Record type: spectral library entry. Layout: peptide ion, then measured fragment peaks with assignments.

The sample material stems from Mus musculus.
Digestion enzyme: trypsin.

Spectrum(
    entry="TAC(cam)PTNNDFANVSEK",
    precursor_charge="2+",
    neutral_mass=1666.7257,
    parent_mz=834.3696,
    mzs=np.array([288.127, 290.143, 333.107, 335.135, 363.188, 430.209, 462.256, 477.124, 522.203, 532.205, 557.307, 576.297, 577.286, 577.312, 614.638, 627.247, 647.332, 659.294, 672.083, 684.327, 739.815, 744.282, 749.884, 750.328, 759.311, 759.357, 765.302, 768.352, 769.337, 783.349, 794.381, 795.396, 799.030, 802.377, 817.338, 825.853, 832.370, 832.426, 836.367, 839.891, 840.877, 846.377, 846.846, 872.490, 886.362, 891.299, 909.430, 912.432, 955.458, 996.457, 1023.444, 1024.464, 1137.539, 1206.463, 1238.567, 1239.570, 1244.602, 1335.613, 1495.642, 1495.751, 1649.737, 1666.790, 1667.728, 1673.385]),
    intensities=np.array([2.9, 3.3, 5.7, 3.1, 15.9, 6.5, 7.1, 3.2, 3.6, 3.1, 3.9, 8.1, 6.1, 3.0, 3.3, 4.1, 11.8, 2.7, 2.7, 4.0, 4.1, 3.1, 4.3, 5.0, 7.0, 2.8, 3.3, 3.1, 2.8, 9.1, 4.7, 6.5, 5.2, 3.6, 4.5, 10.3, 2.7, 6.4, 13.6, 4.0, 6.2, 2.8, 3.6, 3.0, 4.4, 3.5, 4.3, 4.7, 3.7, 2.9, 6.0, 3.0, 4.1, 3.7, 4.3, 4.7, 3.2, 85.8, 89.0, 2.9, 10.8, 3.6, 100.0, 3.9]),
    assignment=["", "", "", "", "y(3)", "", "y(4)", "", "", "", "", "y(5)", "", "", "", "b(6)-H2O", "y(6)", "", "", "", "y(13)-NH3^2+", "", "", "", "b(7)", "", "", "", "", "", "", "", "", "", "", "p-NH3^2+", "", "", "", "", "", "", "", "", "", "", "y(8)", "", "", "", "", "", "", "b(11)", "y(11)", "y(11) isotope", "", "y(12)", "y(13)", "", "", "", "p", ""]
)
Confidence: confident

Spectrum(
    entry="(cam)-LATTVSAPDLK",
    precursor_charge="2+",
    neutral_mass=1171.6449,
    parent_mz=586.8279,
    mzs=np.array([260.186, 290.637, 296.133, 372.165, 381.153, 400.175, 421.222, 423.184, 428.178, 430.223, 447.189, 450.591, 454.252, 454.265, 456.231, 472.274, 475.266, 483.216, 491.267, 511.280, 513.268, 518.266, 541.278, 563.797, 578.316, 578.331, 580.282, 580.315, 581.273, 615.306, 615.325, 627.353, 630.345, 657.367, 694.381, 700.397, 701.396, 716.397, 728.387, 729.421, 730.409, 745.333, 775.434, 787.366, 796.370, 829.416, 830.461, 857.346, 857.511, 858.442, 871.428, 886.459, 886.480, 914.453, 916.507, 928.382, 931.509, 933.521, 983.508, 984.501, 1000.539, 1001.526, 1002.541, 1027.536]),
    intensities=np.array([11.9, 14.2, 14.8, 11.2, 13.0, 12.7, 17.5, 13.2, 15.8, 13.7, 13.9, 12.0, 15.5, 12.2, 12.8, 31.8, 13.9, 13.5, 12.4, 11.6, 17.8, 13.4, 11.2, 17.4, 18.5, 11.4, 11.9, 13.0, 15.1, 32.2, 16.5, 12.8, 50.4, 11.9, 17.1, 13.5, 20.4, 14.0, 24.6, 11.9, 19.9, 13.1, 12.7, 13.9, 12.1, 25.2, 52.6, 13.3, 12.0, 24.1, 15.1, 22.6, 12.1, 100.0, 36.5, 15.2, 50.6, 33.8, 12.4, 17.9, 20.1, 16.5, 42.0, 22.7]),
    assignment=["", "", "", "", "", "", "", "", "", "", "", "", "", "y(4)-H2O", "", "y(4)", "", "", "", "", "", "", "", "", "p-NH3^2+", "", "", "", "", "", "", "", "b(6)", "", "", "", "b(7)", "", "", "y(7)", "", "", "", "", "", "", "y(8)", "", "", "", "", "", "", "", "", "", "y(9)", "", "", "", "", "", "y(10)", ""]
)
Confidence: probable